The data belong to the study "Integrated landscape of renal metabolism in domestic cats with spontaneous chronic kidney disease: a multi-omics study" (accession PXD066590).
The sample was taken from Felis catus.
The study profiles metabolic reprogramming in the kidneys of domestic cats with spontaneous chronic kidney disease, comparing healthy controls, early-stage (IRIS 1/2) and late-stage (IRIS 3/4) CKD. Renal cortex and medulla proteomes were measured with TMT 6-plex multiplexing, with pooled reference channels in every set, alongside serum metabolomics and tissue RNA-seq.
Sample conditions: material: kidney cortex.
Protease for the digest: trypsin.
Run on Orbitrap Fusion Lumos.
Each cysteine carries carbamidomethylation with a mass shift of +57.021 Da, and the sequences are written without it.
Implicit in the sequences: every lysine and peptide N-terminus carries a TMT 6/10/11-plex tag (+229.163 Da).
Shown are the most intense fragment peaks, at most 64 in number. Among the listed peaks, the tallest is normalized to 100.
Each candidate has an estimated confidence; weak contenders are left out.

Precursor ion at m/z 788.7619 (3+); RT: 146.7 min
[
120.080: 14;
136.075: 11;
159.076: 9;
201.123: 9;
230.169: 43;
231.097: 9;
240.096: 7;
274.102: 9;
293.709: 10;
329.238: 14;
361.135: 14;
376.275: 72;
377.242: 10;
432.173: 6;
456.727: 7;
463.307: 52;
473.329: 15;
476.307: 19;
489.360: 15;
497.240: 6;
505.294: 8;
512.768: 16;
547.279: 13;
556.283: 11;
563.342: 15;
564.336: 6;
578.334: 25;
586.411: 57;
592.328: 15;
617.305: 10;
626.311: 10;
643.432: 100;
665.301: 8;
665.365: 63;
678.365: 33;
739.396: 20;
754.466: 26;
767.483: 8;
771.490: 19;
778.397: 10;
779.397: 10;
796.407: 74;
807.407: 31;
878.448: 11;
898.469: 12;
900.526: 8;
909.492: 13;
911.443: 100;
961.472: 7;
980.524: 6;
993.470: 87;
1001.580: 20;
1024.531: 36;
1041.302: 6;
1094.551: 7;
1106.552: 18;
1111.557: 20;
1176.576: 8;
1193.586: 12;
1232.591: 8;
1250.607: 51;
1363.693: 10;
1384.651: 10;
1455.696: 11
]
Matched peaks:
imm F: 120.080
int. LS: 201.123
cleaved tag: 230.169
int. TE: 231.097
y3++: 293.709
b1: 329.238
y1: 376.275
b2: 476.307
y2: 489.360
b3: 563.342
y3: 586.411
y4: 643.432
b4: 678.365
y5-NH3: 754.466
y5: 771.490
b5: 807.407
b6: 878.448
y6: 900.526
b7: 993.470
y7: 1001.580
b8: 1106.552
b9: 1193.586
b10-H2O: 1232.591
b10: 1250.607
b11: 1363.693
Match: VFSN(deam)EADLSGITEQGPLK, 99%
Modified residues: deamidation on N4
Monoisotopic mass: 2363.2626 Da
Bond coverage: 17 of 17
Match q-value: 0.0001
Order not shown by the fragments: none